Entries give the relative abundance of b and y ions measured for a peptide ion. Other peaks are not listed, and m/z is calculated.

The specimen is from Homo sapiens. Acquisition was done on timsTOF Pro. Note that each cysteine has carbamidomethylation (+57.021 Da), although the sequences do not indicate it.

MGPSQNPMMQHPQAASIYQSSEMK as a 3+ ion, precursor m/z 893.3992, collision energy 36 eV
373.154=52% "b4"
501.213=50% "b5"
615.255=54% "b6"
720.345=100% "y13^2"
1032.471=36% "y18^2"
1197.038=73% "y21^2"
1239.507=30% "b11"

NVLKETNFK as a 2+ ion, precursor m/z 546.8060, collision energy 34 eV
294.181=40% "y2"
327.203=58% "b3"
408.224=26% "y3"
509.272=64% "y4"
584.340=23% "b5"
638.314=44% "y5"
685.388=68% "b6"
766.409=100% "y6"
799.431=45% "b7"
879.493=62% "y7"
946.499=54% "b8"

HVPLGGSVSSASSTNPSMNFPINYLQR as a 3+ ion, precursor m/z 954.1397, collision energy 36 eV
303.178=100% "y2"
416.262=68% "y3"
579.325=49% "y4"
691.339=72% "b15^2"
693.368=46% "y5"
740.374=84% "y12^2"
747.415=34% "b8"
797.396=96% "y13^2"
834.447=9% "b9"
847.920=55% "y14^2"
848.902=69% "b18^2"
903.505=65% "y7"
905.923=56% "b19^2"
970.470=40% "y17^2"
979.457=76% "b20^2"
1050.573=18% "y8"
1084.526=83% "b22^2"
1164.616=25% "y9"
1267.628=40% "b14"
1279.621=36% "b25^2"
1312.642=48% "y25^2"

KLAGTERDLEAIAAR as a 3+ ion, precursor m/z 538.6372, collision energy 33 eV
313.223=70% "b3"
317.193=68% "y3"
501.314=40% "y5"
592.817=82% "b11^2"
622.833=76% "y11^2"
630.357=50% "y6"
651.344=64% "y12^2"
686.863=34% "y13^2"
720.396=6% "b14^2"
743.405=100% "y14^2"
743.441=23% "y7"
858.468=31% "y8"
1113.590=23% "b10"

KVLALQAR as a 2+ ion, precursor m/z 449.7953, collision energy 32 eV
374.215=90% "y3"
412.292=100% "b4"
487.299=84% "y4"
558.336=71% "y5"
671.420=91% "y6"
770.488=80% "y7"

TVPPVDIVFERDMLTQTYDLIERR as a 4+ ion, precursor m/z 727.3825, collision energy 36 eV
298.176=48% "b3"
331.220=42% "y2"
343.719=100% "y5^2"
401.233=63% "y6^2"
686.431=45% "y5"
964.521=37% "y7"
1193.627=28% "y9"

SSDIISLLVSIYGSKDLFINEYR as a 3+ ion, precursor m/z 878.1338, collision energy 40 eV
290.098=100% "b3"
338.182=37% "y2"
403.182=42% "b4"
467.225=32% "y3"
516.266=28% "b5"
581.268=61% "y4"
603.298=28% "b6"
694.352=40% "y5"
716.383=26% "b7"
809.417=42% "y13^2"
829.467=60% "b8"
841.420=53% "y6"
852.933=61% "y14^2"
902.467=86% "y15^2"
928.535=12% "b9"
954.504=36% "y7"
959.009=46% "y16^2"
1015.552=32% "y17^2"
1015.567=34% "b10"
1059.068=77% "y18^2"
1069.531=28% "y8"
1115.609=61% "y19^2"
1197.626=16% "y9"
1284.658=56% "y10"

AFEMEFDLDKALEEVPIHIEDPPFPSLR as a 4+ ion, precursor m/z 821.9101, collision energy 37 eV
288.203=100% "y2"
348.155=80% "b3"
472.288=37% "y4"
608.238=30% "b5"
619.356=64% "y5"
716.409=45% "y6"
755.307=38% "b6"
759.409=47% "y13^2"
808.943=51% "y14^2"
813.462=50% "y7"
834.877=33% "b14^2"
937.986=46% "y16^2"
994.528=70% "y17^2"
1030.047=85% "y18^2"
1057.531=57% "y9"
1265.663=48% "y22^2"

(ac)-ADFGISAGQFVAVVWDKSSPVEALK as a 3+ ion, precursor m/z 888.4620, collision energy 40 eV
331.234=39% "y3"
376.150=64% "b3"
433.172=59% "b4"
546.256=100% "b5"
630.335=61% "y11^2"
656.398=47% "y6"
743.430=5% "y7"
980.531=44% "y18^2"
1016.049=44% "y19^2"
1059.565=38% "y20^2"
1116.107=45% "y21^2"
1144.618=35% "y22^2"
1259.663=18% "y11"

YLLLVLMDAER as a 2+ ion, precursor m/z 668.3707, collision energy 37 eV
277.155=38% "b2"
304.162=10% "y2"
375.199=21% "y3"
390.239=35% "b3"
490.226=16% "y4"
503.323=6% "b4"
602.391=3% "b5"
621.266=60% "y5"
715.475=15% "b6"
734.350=100% "y6"
833.419=74% "y7"
946.503=49% "y8"
1059.587=35% "y9"
1172.671=1% "y10"